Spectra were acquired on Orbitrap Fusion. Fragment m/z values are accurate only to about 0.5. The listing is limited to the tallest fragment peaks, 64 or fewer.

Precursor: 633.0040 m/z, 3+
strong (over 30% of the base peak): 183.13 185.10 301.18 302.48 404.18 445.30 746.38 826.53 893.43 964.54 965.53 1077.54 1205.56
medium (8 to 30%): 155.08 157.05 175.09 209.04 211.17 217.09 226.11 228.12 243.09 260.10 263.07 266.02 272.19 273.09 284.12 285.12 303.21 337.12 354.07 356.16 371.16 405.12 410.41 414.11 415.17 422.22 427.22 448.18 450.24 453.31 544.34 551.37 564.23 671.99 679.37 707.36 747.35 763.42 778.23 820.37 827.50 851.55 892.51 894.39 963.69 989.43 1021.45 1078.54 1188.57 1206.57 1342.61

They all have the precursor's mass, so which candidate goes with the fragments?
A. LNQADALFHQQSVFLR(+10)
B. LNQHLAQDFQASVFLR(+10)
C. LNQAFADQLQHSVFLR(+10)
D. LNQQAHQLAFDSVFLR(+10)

D, i.e. LNQQAHQLAFDSVFLR(+10).

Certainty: confident
Explained peaks: {"185.10": "y(1)+", "228.12": "b(2)+", "356.16": "b(3)+", "427.22": "y(3)-H2O+", "445.30": "y(3)+", "544.34": "y(4)+", "671.99": "y(11)++", "707.36": "y(12)++", "746.38": "y(6)+", "747.35": "y(6)+ isotope", "820.37": "b(7)+", "826.53": "y(14)-H2O++", "892.51": "y(15)++", "893.43": "y(7)+", "894.39": "y(7)+ isotope", "964.54": "y(8)+", "965.53": "y(8)+ isotope", "1077.54": "y(9)+", "1078.54": "y(9)+ isotope", "1188.57": "y(10)-NH3+", "1205.56": "y(10)+", "1206.57": "y(10)+ isotope", "1342.61": "y(11)+"}